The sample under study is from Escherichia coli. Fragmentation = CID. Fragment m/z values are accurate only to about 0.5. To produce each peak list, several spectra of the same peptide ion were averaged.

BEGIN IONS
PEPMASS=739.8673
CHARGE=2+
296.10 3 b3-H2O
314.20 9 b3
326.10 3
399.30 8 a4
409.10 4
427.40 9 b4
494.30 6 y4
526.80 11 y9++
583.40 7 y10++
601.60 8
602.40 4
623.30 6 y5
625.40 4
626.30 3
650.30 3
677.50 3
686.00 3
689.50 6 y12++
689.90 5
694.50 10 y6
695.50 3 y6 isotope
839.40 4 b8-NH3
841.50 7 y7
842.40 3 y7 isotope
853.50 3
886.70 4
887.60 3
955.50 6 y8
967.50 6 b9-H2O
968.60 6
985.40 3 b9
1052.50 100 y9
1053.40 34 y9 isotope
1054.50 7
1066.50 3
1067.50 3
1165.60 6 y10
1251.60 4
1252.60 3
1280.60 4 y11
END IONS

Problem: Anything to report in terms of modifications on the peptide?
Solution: No, nothing to report.

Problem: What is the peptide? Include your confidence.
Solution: TPDLPNFAETFAR
Certainty: 99%
Also possible: -

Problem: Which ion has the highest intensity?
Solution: The peak at m/z 1052.50 is assigned to y9, which represents the last 9 residues (PNFAETFAR), charge 1+.

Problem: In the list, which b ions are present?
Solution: b3, b4 and b9.

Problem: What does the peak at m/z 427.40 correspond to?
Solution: m/z 427.40 = b4; the first 4 residues (TPDL), charge 1+.

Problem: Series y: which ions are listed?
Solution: y4, y5, y6, y7, y8, y9, y10, y11 and y12.